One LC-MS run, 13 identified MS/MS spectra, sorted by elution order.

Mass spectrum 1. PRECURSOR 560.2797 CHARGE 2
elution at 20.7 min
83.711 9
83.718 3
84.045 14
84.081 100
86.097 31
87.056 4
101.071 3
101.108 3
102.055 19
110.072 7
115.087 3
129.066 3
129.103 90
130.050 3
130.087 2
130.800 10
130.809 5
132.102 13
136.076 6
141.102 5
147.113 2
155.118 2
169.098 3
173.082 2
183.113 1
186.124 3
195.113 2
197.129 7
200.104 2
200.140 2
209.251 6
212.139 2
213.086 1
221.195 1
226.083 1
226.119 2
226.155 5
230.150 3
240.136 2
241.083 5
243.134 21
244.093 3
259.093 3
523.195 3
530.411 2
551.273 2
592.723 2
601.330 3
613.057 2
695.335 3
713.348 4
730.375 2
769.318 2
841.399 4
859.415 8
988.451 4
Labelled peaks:
ion	m/z
y1	132.10
b2	230.15
b5	601.33
b6	730.38
b7	859.42
b8	988.45
y2-H2O	243.13
b2-H2O	212.14
b6-NH3	713.35
b7-H2O	841.40
a1	101.11
precursor-H2O^2	551.27
imm(E-H2O)	84.05
imm(K-NH3)	84.08
imm(L/I)	86.10
imm(N)	87.06
imm(E)	102.06
Suggested sequence: KTKENEEEL (confidence 0.99)

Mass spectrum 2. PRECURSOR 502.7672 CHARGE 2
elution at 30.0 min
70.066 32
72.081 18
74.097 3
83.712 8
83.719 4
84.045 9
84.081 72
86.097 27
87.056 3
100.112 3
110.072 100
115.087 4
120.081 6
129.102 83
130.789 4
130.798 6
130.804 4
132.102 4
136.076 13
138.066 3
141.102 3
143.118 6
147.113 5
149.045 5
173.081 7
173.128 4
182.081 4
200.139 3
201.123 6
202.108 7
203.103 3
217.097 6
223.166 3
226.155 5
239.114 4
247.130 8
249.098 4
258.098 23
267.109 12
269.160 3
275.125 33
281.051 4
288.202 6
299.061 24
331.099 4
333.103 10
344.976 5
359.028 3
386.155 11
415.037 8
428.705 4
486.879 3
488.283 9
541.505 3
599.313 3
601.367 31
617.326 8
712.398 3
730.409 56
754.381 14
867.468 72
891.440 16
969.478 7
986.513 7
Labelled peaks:
ion	m/z
y1	132.10
y2	288.20
y4	488.28
y5	601.37
y6	730.41
y7	867.47
b2	275.13
y6-H2O	712.40
b3-H2O	386.16
b7-NH3^2	428.71
a2	247.13
internal HE-CO	239.11
internal HE-H2O	249.10
internal HE	267.11
imm(E-H2O)	84.05
imm(L/I)	86.10
imm(H)	110.07
Suggested sequence: HHELAERL (confidence 0.99)

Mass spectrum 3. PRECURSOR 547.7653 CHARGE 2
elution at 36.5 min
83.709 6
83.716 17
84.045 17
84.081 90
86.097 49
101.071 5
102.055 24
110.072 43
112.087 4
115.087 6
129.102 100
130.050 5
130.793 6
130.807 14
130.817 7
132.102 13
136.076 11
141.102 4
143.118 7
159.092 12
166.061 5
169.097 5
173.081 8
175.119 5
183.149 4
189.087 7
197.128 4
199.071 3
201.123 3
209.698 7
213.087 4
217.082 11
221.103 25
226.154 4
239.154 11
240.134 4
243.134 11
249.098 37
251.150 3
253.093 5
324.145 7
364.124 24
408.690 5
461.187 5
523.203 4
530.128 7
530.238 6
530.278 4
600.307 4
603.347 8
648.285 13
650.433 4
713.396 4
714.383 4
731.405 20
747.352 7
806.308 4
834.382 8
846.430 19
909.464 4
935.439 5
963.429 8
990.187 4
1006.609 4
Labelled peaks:
ion	m/z
y1	132.10
y5	603.35
y6	731.41
y7	846.43
b2	249.10
b3	364.12
b5	648.29
b6	747.35
b7	834.38
b8	963.43
y2-H2O	243.13
y6-H2O	713.40
y6-NH3	714.38
b7-H2O^2	408.69
a1	84.05
a2	221.10
a8	935.44
internal SE-CO	189.09
internal SE-H2O	199.07
internal SE	217.08
internal HD	253.09
imm(L/I)	86.10
imm(Q)	101.07
imm(E)	102.06
imm(H)	110.07
imm(R-NH3)	112.09
Suggested sequence: [Gln->pyro-Glu]-QHDQRVSEL (confidence 0.99)

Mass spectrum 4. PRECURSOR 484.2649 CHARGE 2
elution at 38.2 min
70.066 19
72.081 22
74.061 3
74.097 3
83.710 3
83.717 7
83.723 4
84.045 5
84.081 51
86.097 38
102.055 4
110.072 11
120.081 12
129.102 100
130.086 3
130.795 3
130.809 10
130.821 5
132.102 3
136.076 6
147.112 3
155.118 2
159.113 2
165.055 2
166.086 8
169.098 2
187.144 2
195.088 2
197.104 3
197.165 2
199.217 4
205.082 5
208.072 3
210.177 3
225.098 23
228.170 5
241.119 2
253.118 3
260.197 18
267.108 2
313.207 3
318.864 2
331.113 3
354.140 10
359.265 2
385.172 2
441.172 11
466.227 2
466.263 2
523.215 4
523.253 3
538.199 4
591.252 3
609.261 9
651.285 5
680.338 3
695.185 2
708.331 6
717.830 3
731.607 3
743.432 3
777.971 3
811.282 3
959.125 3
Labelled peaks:
ion	m/z
y1	132.10
y2	260.20
y3	359.27
y7	743.43
b2	225.10
b3	354.14
b4	441.17
b6	609.26
b7	708.33
b6-H2O	591.25
a2	197.10
a7	680.34
internal ESPA	385.17
imm(P)	70.07
imm(V)	72.08
imm(E-H2O)	84.05
imm(K-NH3)	84.08
imm(L/I)	86.10
imm(E)	102.06
imm(H)	110.07
Suggested sequence: SHESPAVKL (confidence 0.99)

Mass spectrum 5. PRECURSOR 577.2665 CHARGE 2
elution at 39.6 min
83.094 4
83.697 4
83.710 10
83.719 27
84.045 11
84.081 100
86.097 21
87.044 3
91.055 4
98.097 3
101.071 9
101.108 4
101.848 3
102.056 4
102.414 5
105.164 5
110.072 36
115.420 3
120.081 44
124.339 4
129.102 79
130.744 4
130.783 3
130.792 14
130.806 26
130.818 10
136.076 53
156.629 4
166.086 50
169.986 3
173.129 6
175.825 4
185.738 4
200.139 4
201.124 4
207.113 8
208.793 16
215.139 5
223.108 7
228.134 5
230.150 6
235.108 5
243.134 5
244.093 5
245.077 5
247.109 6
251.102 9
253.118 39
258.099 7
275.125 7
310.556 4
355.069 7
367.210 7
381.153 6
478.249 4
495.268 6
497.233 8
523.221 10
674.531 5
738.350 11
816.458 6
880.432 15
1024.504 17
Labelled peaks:
ion	m/z
y1	166.09
y2	253.12
b2	230.15
b3	367.21
b4	495.27
b6	738.35
y2-H2O	235.11
a1	101.11
internal HQD	381.15
imm(Q-NH3)	84.05
imm(K-NH3)	84.08
imm(Q)	101.07
imm(H)	110.07
imm(F)	120.08
imm(Y)	136.08
Suggested sequence: KTHQDQYSF (confidence 0.99)

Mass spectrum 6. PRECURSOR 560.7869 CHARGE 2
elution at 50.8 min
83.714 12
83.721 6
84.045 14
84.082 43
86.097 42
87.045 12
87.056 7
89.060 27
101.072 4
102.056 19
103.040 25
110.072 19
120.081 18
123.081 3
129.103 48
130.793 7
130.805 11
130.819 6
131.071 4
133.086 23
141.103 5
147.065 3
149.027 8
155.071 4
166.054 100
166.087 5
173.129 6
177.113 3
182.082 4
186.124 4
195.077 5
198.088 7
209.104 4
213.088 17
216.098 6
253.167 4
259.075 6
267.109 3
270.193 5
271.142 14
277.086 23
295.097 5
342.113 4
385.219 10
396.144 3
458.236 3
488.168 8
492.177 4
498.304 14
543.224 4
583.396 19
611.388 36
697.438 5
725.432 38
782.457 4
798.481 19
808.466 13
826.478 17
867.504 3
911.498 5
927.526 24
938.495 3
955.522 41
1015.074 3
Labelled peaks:
ion	m/z
y1	166.05
y2	295.10
y3	396.14
b2	270.19
b3	385.22
b4	498.30
b5	611.39
b6	725.43
b7	826.48
b8	955.52
y2-H2O	277.09
y4-H2O	492.18
b2-NH3	253.17
b7-H2O	808.47
b8-NH3	938.50
a5	583.40
a6	697.44
a7	798.48
a8	927.53
internal NT-H2O	198.09
internal NT	216.10
imm(E-H2O)	84.05
imm(L/I)	86.10
imm(N)	87.06
imm(E)	102.06
Suggested sequence: LRDLINTEM[Oxidation] (confidence 0.99)

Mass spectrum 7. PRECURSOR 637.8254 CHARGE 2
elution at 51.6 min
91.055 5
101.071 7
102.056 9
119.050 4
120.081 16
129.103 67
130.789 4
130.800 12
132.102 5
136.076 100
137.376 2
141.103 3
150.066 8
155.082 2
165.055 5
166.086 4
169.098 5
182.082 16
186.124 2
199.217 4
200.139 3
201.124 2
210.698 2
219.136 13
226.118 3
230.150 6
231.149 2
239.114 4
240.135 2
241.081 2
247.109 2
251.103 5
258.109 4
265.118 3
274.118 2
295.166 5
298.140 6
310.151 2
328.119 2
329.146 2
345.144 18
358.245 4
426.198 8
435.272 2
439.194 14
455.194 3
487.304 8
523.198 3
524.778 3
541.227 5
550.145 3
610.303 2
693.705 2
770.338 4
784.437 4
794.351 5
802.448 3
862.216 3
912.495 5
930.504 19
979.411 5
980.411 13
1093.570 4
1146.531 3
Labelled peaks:
ion	m/z
y1	182.08
y2	345.14
y6	770.34
b2	230.15
b3	358.25
b7	802.45
b8	930.50
b9	1093.57
y3-H2O	455.19
b4-H2O	487.30
b7-H2O	784.44
b8-H2O	912.50
internal PA-CO	141.10
internal PA	169.10
internal EQ	258.11
internal PAE	298.14
internal AEQ	329.15
internal PAEQ	426.20
imm(Q)	101.07
imm(E)	102.06
imm(F)	120.08
imm(Y)	136.08
Suggested sequence: KTKFPAEQYY (confidence 0.99)

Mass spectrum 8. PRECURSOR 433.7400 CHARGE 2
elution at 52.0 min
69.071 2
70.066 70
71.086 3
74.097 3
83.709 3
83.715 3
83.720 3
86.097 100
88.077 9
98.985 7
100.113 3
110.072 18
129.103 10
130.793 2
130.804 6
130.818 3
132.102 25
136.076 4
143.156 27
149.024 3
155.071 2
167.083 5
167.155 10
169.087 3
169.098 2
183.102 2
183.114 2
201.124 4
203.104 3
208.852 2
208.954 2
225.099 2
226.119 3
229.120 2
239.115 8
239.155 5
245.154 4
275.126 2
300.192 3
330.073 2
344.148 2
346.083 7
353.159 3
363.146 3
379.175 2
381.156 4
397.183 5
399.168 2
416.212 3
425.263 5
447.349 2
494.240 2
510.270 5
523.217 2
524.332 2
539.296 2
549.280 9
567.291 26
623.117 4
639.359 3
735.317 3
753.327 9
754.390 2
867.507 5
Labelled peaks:
ion	m/z
y1	132.10
y3	300.19
b2	239.12
b4	397.18
b5	510.27
b6	567.29
b4-H2O	379.18
b6-H2O	549.28
a6	539.30
internal PA	169.10
internal HS	225.10
internal GPA	226.12
imm(P)	70.07
imm(L/I)	86.10
imm(H)	110.07
Suggested sequence: THSALGPAL (confidence 0.99)

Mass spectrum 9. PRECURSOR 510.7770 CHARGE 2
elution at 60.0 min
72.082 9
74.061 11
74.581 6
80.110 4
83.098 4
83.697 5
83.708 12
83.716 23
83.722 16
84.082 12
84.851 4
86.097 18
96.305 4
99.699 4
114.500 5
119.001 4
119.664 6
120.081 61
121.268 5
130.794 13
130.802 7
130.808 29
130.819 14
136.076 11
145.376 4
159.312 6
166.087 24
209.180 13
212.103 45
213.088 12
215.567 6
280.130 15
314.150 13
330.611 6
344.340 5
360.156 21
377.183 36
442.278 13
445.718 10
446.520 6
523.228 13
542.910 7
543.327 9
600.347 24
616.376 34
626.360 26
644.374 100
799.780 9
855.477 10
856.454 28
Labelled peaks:
ion	m/z
y1	166.09
y2	280.13
y3	377.18
b4	442.28
b5	543.33
b6	644.37
b8	855.48
y3-NH3	360.16
b6-H2O	626.36
a6	616.38
internal PN	212.10
imm(T)	74.06
imm(L/I)	86.10
imm(F)	120.08
Suggested sequence: RTAITTPNF (confidence 0.99)

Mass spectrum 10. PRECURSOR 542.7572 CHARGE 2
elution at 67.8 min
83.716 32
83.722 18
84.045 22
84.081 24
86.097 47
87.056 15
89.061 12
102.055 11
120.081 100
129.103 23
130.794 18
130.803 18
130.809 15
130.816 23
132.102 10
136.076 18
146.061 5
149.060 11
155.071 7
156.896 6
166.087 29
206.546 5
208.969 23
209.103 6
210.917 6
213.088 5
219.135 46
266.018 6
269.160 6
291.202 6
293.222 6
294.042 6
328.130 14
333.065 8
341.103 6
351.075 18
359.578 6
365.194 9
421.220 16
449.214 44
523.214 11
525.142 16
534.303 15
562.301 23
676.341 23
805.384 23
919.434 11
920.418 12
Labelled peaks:
ion	m/z
y1	166.09
y4	523.21
b2	213.09
b4	449.21
b5	562.30
b6	676.34
b7	805.38
b8	919.43
a1	84.05
a4	421.22
a5	534.30
internal HIN	365.19
imm(L/I)	86.10
imm(N)	87.06
imm(E)	102.06
imm(F)	120.08
Suggested sequence: [Gln->pyro-Glu]-QTVHINENF (confidence 0.99)

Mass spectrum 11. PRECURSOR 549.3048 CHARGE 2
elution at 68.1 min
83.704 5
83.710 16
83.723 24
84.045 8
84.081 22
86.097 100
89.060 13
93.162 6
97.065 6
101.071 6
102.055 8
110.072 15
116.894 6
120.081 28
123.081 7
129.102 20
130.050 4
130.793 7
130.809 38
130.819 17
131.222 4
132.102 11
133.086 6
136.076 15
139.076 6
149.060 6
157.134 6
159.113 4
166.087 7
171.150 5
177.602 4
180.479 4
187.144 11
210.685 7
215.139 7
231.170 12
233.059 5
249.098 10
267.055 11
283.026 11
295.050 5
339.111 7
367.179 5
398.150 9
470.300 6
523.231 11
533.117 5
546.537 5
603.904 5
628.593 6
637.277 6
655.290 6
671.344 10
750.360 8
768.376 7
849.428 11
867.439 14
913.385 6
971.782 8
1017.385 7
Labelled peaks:
ion	m/z
y1	132.10
y2	231.17
b3	398.15
b5	655.29
b6	768.38
b7	867.44
b2-H2O	249.10
b5-H2O	637.28
b6-H2O	750.36
b7-H2O	849.43
a1	102.06
internal KEIV	470.30
imm(E-H2O)	84.05
imm(K-NH3)	84.08
imm(L/I)	86.10
imm(H)	110.07
Suggested sequence: EHMKEIVVL (confidence 0.99)

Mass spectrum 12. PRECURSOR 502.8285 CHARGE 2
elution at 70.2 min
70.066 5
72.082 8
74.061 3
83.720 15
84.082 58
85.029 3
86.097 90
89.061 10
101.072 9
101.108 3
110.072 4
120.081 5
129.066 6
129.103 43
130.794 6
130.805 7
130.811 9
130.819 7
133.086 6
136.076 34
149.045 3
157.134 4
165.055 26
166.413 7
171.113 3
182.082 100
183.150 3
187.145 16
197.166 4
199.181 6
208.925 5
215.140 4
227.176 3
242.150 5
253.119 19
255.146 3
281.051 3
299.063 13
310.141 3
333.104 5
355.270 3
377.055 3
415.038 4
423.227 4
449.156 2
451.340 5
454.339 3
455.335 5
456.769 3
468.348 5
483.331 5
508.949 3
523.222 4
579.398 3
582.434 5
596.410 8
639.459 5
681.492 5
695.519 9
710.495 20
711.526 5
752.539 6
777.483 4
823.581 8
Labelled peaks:
ion	m/z
y1	182.08
y2	253.12
y3	310.14
y4	423.23
y7	777.48
b5	582.43
b6	695.52
b7	752.54
b8	823.58
b4-H2O	451.34
a1	101.11
internal GA-CO	101.07
internal GA	129.07
internal IG	171.11
internal LL-CO	199.18
internal LL	227.18
internal IGA	242.15
internal KLL	355.27
internal VKLL	454.34
imm(V)	72.08
imm(K-NH3)	84.08
imm(L/I)	86.10
imm(Y)	136.08
Suggested sequence: KVKLLIGAY (confidence 0.98)

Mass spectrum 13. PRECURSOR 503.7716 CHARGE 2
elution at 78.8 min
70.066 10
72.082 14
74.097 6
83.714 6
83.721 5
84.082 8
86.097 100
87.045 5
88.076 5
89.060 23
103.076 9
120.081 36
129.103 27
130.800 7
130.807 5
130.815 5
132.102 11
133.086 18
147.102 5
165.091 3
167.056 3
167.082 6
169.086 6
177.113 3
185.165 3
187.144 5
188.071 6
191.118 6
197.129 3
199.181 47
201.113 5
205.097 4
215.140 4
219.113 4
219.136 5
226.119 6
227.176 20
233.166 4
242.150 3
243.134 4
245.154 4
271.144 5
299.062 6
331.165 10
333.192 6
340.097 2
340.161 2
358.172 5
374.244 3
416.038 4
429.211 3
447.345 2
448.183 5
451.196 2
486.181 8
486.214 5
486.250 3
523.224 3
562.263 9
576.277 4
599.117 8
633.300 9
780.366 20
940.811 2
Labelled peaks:
ion	m/z
y1	205.10
y2	333.19
y5	562.26
y6	633.30
y7	780.37
b2	227.18
b3	374.24
a2	199.18
internal FA-CO	191.12
internal FA	219.11
internal GGDK	358.17
imm(K-NH3)	84.08
imm(L/I)	86.10
imm(F)	120.08
Suggested sequence: IIFAGGDKW (confidence 0.99)

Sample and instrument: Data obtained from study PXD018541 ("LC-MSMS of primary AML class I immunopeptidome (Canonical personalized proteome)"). Sampled organism(s): Homo sapiens. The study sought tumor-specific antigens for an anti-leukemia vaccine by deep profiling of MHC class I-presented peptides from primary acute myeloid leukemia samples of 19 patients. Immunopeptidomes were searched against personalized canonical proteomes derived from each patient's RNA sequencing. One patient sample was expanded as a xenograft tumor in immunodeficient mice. About 98 million thawed leukemic blasts were snap-frozen. MHC class I peptides were immunopurified and analysed by label-free LC-MS/MS on a Q Exactive HF, mostly in two technical replicates per sample. Conditions of this sample: material: leukemic blasts; clinical group: acute myeloid leukemia; extract: MHC class I peptides. Digestion: none; peptides measured without protease treatment. Instrument: Q Exactive HF.